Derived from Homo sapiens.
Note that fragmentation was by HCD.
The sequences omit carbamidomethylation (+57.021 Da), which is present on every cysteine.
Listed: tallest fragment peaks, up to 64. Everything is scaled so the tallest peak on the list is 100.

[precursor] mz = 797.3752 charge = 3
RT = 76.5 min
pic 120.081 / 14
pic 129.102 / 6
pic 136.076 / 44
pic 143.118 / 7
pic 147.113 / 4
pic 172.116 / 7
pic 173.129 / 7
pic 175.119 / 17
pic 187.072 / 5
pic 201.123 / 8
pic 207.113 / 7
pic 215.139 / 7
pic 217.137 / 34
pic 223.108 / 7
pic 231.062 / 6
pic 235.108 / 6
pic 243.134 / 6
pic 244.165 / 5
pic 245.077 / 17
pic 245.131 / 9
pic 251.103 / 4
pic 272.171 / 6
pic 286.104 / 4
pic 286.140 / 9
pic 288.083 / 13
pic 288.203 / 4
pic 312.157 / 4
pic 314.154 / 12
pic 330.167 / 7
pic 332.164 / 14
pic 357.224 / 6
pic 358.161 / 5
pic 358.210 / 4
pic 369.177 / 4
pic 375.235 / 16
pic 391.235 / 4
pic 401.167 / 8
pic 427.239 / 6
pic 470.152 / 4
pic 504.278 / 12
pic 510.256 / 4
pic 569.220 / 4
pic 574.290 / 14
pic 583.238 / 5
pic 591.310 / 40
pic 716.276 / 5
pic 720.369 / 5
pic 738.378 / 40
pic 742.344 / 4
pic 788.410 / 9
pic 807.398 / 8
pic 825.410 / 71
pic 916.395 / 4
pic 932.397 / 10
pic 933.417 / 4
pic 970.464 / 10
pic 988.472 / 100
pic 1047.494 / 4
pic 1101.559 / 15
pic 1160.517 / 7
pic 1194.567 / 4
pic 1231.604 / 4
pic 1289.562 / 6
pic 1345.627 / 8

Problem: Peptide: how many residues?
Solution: Length: 21 residues.

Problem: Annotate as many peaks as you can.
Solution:
120.08: immonium F
136.08: immonium Y
173.13: internal-IS-CO
175.12: y1
187.07: internal-EG
201.12: internal-IS
207.11: internal-SF-CO
215.14: internal-LE-CO
217.14: a2
223.11: internal-YS-CO
235.11: internal-SF
243.13: internal-LE
245.08: internal-ED
245.13: b2
251.10: internal-YS
286.14: internal-DGL
288.20: y2
312.16: internal-SLE-H2O
314.15: b3-H2O
330.17: internal-SLE
332.16: b3
357.22: y3-H2O
358.16: internal-LDE
358.21: y3-NH3
375.24: y3
401.17: internal-DGLD
427.24: b4-H2O
504.28: y4
574.29: b5
591.31: y5
720.37: y6-H2O
738.38: y6
742.34: b7-H2O
807.40: y7-H2O
825.41: y7
932.40: b9
970.46: y8-H2O
988.47: y8
1101.56: y9
1160.52: b11
1289.56: b12
1345.63: y11

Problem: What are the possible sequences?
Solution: MISLEGEDGLDEIYSFSESLR (confidence 99%)

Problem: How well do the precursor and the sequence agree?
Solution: The computed m/z is 797.3738; the error is therefore +1.8 ppm.